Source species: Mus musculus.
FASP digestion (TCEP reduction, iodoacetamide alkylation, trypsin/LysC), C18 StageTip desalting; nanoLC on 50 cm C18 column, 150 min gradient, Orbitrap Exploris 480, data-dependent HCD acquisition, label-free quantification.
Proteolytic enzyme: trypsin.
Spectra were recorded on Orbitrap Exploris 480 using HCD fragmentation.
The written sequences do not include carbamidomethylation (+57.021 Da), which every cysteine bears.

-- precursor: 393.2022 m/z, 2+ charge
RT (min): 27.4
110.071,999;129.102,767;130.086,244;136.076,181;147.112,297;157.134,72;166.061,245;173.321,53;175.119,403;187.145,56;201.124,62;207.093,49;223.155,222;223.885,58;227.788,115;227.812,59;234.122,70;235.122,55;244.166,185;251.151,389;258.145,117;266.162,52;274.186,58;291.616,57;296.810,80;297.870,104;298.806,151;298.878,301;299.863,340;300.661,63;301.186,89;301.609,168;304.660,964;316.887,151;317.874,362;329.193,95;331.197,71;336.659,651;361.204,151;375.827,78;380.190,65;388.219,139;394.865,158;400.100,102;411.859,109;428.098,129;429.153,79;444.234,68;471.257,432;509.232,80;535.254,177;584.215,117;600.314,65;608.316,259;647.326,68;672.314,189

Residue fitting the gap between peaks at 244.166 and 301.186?
A difference of 57.020 is observed; it matches glycine (G), residue mass 57.021.

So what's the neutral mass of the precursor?
784.390 Da, the result of (m/z minus 1.00728) times 2.

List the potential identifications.
IHM[Oxidation]SGPK - firm

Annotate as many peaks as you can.
* 147.112 = y1
* 244.166 = y2
* 301.186 = y3
* 388.219 = y4
* 535.254 = y5
* 672.314 = y6
* 336.659 = y6^2
* 251.151 = b2
* 129.102 = y1-H2O
* 130.086 = y1-NH3
* 471.257 = y5-CH4SO
* 608.316 = y6-CH4SO
* 304.660 = y6-CH4SO^2
* 223.155 = a2
* 361.204 = p-CH4SO^2
* 429.153 = HM[Oxidation]SG internal
* 110.071 = imm H